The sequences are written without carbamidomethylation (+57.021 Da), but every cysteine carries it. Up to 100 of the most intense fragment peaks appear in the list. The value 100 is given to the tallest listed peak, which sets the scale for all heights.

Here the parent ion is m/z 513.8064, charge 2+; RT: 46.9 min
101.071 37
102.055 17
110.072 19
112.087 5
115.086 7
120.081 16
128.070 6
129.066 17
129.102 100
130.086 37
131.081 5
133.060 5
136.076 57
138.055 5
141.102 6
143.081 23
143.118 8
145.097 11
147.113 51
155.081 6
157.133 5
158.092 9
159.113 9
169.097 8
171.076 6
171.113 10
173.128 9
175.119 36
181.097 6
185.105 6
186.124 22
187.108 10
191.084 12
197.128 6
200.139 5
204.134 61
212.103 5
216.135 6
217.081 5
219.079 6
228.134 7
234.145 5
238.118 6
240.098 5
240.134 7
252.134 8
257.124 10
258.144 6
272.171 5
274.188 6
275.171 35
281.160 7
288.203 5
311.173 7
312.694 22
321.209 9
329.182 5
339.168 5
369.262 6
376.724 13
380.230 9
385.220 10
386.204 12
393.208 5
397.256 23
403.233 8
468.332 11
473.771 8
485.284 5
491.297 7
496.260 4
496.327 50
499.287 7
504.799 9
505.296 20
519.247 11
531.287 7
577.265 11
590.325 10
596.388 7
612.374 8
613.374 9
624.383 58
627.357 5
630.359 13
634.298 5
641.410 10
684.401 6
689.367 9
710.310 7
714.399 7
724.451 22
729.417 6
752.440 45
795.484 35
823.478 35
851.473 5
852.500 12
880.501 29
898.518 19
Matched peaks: y1 (147.113); y2 (204.134); y3 (275.171); y4 (403.233); y5 (531.287); y6 (630.359); y7 (729.417); b1 (185.105); b3 (397.256); b4 (496.327); b5 (624.383); b5(2+) (312.694); b6 (752.440); b6(2+) (376.724); b7 (823.478); b8 (880.501); y1-H2O (129.102); y1-NH3 (130.086); y2-H2O (186.124); y2-NH3 (187.108); y3-NH3 (258.144); y4-H2O (385.220); y4-NH3 (386.204); b2-NH3 (281.160); b3-NH3 (380.230); a3 (369.262); a4 (468.332); a5 (596.388); a6 (724.451); a7 (795.484); a8 (852.500); prec-H2O(2+) (504.799); prec-NH3(2+) (505.296); int AG (129.066); int VQ-CO (200.139); int VQ (228.134); int QQ (257.124); Q immonium (101.071); R-NH3 immonium (112.087)
ID: (fo)-RLVVQQAGK
Certainty: 90%
Also possible: -
Chemical formula: C44H79N15O13
Precursor mass error: +0.1 ppm
Explained intensity: 61%
Backbone bonds with an ion: 8 of 8
Organism: Mus musculus
Neutral mass: 1025.598 Da

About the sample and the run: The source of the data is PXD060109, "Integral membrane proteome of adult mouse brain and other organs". The sample was taken from Mus musculus. Proteins were subjected to digestion with trypsin.